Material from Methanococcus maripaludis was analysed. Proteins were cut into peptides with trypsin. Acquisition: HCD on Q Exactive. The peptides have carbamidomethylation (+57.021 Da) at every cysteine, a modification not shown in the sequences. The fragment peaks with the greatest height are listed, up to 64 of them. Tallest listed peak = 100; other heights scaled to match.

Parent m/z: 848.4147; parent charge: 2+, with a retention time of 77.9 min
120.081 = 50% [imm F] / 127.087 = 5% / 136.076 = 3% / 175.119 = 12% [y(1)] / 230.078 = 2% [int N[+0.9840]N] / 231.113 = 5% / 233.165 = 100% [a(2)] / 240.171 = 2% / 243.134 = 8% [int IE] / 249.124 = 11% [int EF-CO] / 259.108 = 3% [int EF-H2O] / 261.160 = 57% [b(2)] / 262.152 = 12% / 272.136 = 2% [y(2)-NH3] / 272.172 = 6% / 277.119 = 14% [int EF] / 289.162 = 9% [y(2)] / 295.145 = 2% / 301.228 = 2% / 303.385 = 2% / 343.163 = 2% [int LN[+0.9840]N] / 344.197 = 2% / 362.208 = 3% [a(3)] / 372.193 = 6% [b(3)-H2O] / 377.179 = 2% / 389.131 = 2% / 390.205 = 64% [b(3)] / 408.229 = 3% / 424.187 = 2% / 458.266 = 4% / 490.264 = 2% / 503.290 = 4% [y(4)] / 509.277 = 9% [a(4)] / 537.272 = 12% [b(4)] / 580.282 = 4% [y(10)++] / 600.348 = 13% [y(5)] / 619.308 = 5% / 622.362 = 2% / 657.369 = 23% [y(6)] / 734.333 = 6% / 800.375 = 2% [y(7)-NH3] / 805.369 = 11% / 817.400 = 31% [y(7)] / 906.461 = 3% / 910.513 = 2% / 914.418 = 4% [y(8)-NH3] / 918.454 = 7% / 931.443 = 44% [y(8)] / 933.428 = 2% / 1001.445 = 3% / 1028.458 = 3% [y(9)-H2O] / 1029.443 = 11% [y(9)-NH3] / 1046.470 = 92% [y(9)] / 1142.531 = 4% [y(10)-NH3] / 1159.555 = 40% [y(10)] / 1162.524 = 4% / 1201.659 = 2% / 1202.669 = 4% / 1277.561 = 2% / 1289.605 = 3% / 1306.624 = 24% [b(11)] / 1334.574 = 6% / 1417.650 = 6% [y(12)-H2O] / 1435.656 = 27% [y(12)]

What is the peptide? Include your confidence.
FIEFLN[+0.9840]NCGPITNR 0.99